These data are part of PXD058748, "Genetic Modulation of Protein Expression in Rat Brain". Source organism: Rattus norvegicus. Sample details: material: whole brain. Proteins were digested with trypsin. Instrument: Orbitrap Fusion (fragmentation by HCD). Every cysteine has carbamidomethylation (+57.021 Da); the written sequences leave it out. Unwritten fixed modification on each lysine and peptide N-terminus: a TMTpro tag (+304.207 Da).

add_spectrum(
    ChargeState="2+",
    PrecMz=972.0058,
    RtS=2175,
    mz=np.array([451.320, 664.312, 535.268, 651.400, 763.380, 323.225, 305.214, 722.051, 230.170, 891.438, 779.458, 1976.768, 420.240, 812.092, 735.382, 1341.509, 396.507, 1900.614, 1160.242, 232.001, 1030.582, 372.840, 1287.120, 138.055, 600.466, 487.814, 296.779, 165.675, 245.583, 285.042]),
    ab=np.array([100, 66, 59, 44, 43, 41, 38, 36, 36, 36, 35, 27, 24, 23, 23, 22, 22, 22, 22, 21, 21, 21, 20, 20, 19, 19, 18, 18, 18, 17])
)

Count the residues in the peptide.
11 amino acid residues.

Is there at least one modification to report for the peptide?
No, there is none to report.

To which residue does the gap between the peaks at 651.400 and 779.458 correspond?
A residue mass of 128.059, that of glutamine (Q), matches the observed gap of 128.058.

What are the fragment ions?
451.320 y1 +K, 651.400 y3 +AE, 779.458 y4 +Q, 420.240 b1 +D, 535.268 b2 +D, 664.312 b3 +E, 763.380 b4 +V, 891.438 b5 +Q, 735.382 a4, 305.214 intact tag

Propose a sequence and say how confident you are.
{"DDEVQCIQAEK": "confident, 99%"}

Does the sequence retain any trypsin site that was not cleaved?
No.

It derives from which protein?
RNA helicase (Rig1, A0A8I6GKW7), residues 35 to 45; it is shared, with other genes numbering 1.